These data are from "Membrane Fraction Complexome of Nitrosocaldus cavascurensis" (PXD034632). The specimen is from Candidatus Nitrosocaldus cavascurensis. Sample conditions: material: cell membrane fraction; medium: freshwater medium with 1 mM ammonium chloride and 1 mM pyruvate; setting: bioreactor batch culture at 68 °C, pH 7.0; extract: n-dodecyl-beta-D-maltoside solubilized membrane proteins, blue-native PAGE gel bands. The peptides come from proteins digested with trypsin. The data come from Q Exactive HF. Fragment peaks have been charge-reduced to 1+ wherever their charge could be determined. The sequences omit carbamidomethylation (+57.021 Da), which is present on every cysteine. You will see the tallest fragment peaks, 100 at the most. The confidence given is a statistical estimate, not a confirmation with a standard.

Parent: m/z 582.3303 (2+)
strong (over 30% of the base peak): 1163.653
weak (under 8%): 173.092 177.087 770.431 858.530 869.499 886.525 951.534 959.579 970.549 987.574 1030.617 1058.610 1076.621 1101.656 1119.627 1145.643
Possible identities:
  YRRPITVTAS (confidence 90%)
Modifications: none
Chemical formula: C51H86N16O15
Explained intensity: 87%
Bonds covered: 3 of 9
From protein: Fe-S oxidoreductase (NCAV_1498, A0A2K5ASS7)
Residues: 507-516
Observed mass: 1162.646 Da
Stretches of unproven order: Y1-V7
Peak assignments: 177.087: y2, 770.431: b6-NH3, 858.530: a7, 869.499: b7-NH3, 886.525: b7, 959.579: a8, 970.549: b8-NH3, 987.574: b8, 1030.617: a9, 1058.610: b9, 1163.653: precursor